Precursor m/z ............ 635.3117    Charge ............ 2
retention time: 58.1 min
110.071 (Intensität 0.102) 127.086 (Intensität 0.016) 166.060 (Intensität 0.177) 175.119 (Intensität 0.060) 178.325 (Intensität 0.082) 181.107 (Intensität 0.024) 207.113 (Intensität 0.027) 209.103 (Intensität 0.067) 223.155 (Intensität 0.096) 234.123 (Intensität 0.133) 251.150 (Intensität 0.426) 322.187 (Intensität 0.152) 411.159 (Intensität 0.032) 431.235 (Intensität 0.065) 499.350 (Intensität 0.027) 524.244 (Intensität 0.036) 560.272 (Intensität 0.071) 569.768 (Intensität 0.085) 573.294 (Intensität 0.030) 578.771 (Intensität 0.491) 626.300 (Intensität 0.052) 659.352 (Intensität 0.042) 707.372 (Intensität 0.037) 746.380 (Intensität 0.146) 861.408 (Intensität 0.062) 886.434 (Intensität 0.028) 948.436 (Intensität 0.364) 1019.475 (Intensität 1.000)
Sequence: IHASDSVEGAQR
Probability: 99%
Modifications: none; Calculated monoisotopic mass: 1268.6109 Da; Explained intensity: 86%; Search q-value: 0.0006; Precursor neutral mass: 1268.609 Da
Labelled peaks: 1019.475 y(10) | 578.771 y(11)++ | 251.150 b(2) | 948.436 y(9) | 322.187 b(3) | 746.380 y(7) | 110.071 Imm-H | 223.155 a(2) | 569.768 y(11)-H2O++ | 560.272 y(5) | 209.103 int HA | 431.235 y(4) | 861.408 y(8) | 175.119 y(1) | 626.300 precursor-H2O++ | 659.352 y(6) | 524.244 b(5) | 411.159 int HASD | 181.107 int HA-CO

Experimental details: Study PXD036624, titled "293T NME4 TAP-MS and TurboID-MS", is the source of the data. The sample analysed here came from Homo sapiens. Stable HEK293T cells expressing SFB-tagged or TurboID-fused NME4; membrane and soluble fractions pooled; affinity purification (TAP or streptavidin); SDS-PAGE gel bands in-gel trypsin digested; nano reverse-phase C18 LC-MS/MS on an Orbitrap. Experimental condition: strain: HEK293T; material: cells; treatment: bait: NME4. Proteins were proteolysed with trypsin. Instrument: Q Exactive HF, HCD.